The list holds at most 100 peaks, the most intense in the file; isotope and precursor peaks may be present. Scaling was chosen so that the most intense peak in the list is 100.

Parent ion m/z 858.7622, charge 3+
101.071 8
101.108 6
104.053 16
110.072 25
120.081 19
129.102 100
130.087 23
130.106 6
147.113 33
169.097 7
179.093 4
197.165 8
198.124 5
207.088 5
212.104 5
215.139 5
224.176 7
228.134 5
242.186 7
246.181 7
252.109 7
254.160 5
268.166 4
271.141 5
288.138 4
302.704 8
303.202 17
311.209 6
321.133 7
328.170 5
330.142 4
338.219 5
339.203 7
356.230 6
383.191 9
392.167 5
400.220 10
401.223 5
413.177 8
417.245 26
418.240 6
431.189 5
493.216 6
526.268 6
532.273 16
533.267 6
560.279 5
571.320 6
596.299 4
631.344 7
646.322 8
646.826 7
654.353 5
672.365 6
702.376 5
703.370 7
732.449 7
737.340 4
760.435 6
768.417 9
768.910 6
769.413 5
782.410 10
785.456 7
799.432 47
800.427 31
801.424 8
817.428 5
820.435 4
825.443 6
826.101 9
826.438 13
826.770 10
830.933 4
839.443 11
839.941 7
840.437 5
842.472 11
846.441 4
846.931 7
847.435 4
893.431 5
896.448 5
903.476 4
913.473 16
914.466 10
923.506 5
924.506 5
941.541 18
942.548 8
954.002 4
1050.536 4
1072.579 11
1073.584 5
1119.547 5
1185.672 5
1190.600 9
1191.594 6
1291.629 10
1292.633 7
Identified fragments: 101.07 = immonium Q; 101.11 = a(1); 104.05 = immonium M; 110.07 = immonium H; 129.10 = y(1)-H2O; 130.09 = y(1)-NH3; 130.11 = y(1)-H2O+i; 147.11 = y(1); 169.10 = PA internal; 212.10 = NP internal; 215.14 = TI internal; 224.18 = b(2)-H2O; 228.13 = LN internal; 242.19 = b(2); 246.18 = y(2); 252.11 = HN internal; 268.17 = PAV internal; 271.14 = NGV internal; 288.14 = GVM internal; 303.20 = y(3); 328.17 = b(6)-NH3^2; 330.14 = NSQ internal; 338.22 = b(3)-H2O; 339.20 = b(3)-NH3; 356.23 = b(3); 383.19 = PAVD internal; 400.22 = y(8)^2; 401.22 = IGVM internal; 417.25 = y(4); 431.19 = NSQT internal; 532.27 = y(5); 533.27 = y(5)+i; 560.28 = y(11)-H3PO4^2; 571.32 = b(5); 631.34 = y(6); 646.32 = y(13)-H3PO4^2; 646.83 = y(13)-H3PO4^2+i; 654.35 = b(6)-H2O; 672.37 = b(6); 702.38 = y(7); 768.42 = b(7)-NH3; 769.41 = b(7)-NH3+i; 782.41 = y(8)-NH3; 785.46 = b(7); 799.43 = y(8); 800.43 = y(8)+i; 801.42 = y(8)+2i; 825.44 = b(8)-NH3; 826.10 = parent-H3PO4^3; 826.44 = parent-H3PO4^3+i; 826.77 = parent-H3PO4^3+2i; 839.44 = b(16)-H3PO4^2; 839.94 = b(16)-H3PO4^2+i; 840.44 = b(16)-H3PO4^2+2i; 842.47 = b(8); 896.45 = y(9)-NH3; 913.47 = y(9); 914.47 = y(9)+i; 941.54 = b(9); 942.55 = b(9)+i; 1050.54 = y(10); 1072.58 = b(10); 1073.58 = b(10)+i; 1119.55 = y(11)-H3PO4; 1185.67 = b(11); 1190.60 = y(12)-H3PO4; 1191.59 = y(12)-H3PO4+i; 1291.63 = y(13)-H3PO4; 1292.63 = y(13)-H3PO4+i
Top hit: KLNSQTIGVMITAS[Phospho]HNPAVDNGVK
Confidence: very strong, 99%
Modified residues: phosphorylation on S14 | Formula: C106H181N32O38PS | Monoisotopic mass: 2573.2673 Da | Precursor error: -1.0 ppm | Bonds covered: 19 of 23 | Neutral mass: 2573.265 Da | Order taken from the database: K1-L2, S4-Q5, T12-S14

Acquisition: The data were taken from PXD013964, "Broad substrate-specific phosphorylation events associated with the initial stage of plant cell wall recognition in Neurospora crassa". The sample was prepared from Neurospora crassa. Experimental condition: strain: FGSC 2489; genotype: wild type; medium: Vogel's salts, pre-grown on 2% sucrose; treatment: D-glucose; dose: 2 mM; time: 2 minute; extract: IMAC phosphopeptide enrichment. Data acquired on Q Exactive.